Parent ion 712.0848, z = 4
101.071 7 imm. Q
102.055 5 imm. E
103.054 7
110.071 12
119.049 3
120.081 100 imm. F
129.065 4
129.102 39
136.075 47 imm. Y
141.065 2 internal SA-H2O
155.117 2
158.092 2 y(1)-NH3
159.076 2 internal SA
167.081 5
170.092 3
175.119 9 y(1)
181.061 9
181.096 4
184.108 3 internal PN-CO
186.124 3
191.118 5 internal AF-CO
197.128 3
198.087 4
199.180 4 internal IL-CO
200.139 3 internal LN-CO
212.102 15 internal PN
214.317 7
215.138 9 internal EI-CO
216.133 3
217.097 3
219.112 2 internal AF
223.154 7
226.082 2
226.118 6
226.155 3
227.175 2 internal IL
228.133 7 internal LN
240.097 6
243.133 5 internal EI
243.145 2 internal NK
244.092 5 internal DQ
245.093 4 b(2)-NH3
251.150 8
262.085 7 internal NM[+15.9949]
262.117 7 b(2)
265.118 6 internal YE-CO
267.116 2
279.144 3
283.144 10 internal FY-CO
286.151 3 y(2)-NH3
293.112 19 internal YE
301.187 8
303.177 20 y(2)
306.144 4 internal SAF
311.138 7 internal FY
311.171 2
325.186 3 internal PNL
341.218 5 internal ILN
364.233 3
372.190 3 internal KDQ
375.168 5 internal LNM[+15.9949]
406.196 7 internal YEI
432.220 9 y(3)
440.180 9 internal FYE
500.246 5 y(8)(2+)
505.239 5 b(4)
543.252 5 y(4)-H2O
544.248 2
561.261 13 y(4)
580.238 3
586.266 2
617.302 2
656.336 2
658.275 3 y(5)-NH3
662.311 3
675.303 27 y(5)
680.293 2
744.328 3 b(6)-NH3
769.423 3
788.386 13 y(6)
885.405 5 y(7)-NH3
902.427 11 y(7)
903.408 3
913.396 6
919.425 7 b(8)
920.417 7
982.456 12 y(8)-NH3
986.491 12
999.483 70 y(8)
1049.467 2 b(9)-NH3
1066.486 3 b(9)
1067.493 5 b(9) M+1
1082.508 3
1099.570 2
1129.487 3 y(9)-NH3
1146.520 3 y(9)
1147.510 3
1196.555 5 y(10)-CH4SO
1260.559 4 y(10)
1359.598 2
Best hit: FNKDQQSAFYEILNM[+15.9949]PNLNEEQR as its M+1 isotope
Chance of being right: 45%
Alternatives: FNKDQQ[+0.9840]SAFYEILNM[+15.9949]PNLNEEQR (20%); FNKDQ[+0.9840]QSAFYEILNM[+15.9949]PNLNEEQR (15%); another sequence or form (20%)
Protein: Immunoglobulin G-binding protein A (spa, P38507) | Protein positions: 100-122 | Organism: Staphylococcus aureus | Precursor neutral mass: 2844.310 Da (M+1 peak)

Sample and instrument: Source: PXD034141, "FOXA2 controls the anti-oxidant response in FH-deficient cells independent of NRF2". This one is from Mus musculus. Sample details: strain: Fh1fl/fl cell line; material: cells; genotype: wild type (Fh1 floxed); treatment: normal IgG pull-down; time: 48 hours culture; extract: RIME immunoprecipitation, on-bead tryptic digest. Enzyme: trypsin. Run on Q Exactive HF, fragmented with HCD.